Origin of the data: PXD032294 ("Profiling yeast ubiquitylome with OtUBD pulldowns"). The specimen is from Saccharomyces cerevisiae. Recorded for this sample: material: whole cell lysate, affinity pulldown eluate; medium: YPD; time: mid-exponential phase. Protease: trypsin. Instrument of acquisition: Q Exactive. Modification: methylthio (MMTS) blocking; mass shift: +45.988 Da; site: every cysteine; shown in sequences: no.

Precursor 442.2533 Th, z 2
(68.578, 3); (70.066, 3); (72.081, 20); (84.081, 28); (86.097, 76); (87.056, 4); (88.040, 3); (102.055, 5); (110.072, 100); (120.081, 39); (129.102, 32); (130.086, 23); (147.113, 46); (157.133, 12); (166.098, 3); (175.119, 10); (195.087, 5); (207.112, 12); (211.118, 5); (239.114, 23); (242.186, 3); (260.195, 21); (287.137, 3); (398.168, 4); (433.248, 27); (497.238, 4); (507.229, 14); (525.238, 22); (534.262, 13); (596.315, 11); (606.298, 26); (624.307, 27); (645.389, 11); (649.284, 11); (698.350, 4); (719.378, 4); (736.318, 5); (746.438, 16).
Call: HTASGAVIK
Assignment confidence: near certain, 99%
PTMs: none
Calculated monoisotopic mass: 882.4923 Da
Precursor mass error: -0.3 ppm
Share of listed intensity explained: 79%
Protein: 2-(3-amino-3-carboxypropyl)histidine synthase subunit 2 (DPH2, P32461)
Position in protein: 468-476
Taxon: Saccharomyces cerevisiae
Stretches of unproven order: A3-A6
Ions assigned: 72.081 -> immonium V, 84.081 -> immonium K-NH3, 86.097 -> immonium L/I, 110.072 -> immonium H, 129.102 -> y1-H2O, 130.086 -> y1-NH3, 147.113 -> y1, 211.118 -> a2, 239.114 -> b2, 242.186 -> y2-H2O, 260.195 -> y2, 433.248 -> prec-H2O++, 507.229 -> b6-H2O, 525.238 -> b6, 596.315 -> a7, 606.298 -> b7-H2O, 624.307 -> b7, 645.389 -> y7, 719.378 -> b8-H2O, 746.438 -> y8